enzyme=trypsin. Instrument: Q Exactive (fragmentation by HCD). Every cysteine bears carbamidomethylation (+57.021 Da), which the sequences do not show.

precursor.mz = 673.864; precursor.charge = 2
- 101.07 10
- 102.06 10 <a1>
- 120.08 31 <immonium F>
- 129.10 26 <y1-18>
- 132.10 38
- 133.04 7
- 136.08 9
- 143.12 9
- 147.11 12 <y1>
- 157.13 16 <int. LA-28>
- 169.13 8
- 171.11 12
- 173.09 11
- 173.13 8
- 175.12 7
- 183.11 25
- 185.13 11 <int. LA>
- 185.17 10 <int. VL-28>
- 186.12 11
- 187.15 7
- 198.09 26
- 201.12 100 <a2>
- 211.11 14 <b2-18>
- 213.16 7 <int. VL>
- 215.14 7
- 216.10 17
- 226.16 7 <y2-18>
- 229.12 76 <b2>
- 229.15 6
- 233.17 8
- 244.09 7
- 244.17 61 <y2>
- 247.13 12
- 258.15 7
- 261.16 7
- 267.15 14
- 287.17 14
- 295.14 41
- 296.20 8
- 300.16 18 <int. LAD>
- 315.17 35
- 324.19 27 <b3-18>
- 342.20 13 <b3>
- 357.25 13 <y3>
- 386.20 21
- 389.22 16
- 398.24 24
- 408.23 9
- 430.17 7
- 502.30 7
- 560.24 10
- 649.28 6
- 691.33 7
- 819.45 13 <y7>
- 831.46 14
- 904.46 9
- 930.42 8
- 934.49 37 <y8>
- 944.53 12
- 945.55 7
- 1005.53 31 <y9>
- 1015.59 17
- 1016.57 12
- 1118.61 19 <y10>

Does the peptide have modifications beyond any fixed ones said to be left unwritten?
No, none.

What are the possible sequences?
EVLADFDSLLPK 99%

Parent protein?
glutamate synthase (NADH) (Mp_1g25420, A0AAF6AU64), residues 1636 to 1647 (not unique: other genes encoding it, 1).

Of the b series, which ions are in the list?
b2 and b3.

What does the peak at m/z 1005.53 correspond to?
m/z 1005.53 = y9; the last 9 residues (ADFDSLLPK), charge 1+.

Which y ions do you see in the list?
y1, y2, y3, y7, y8, y9 and y10.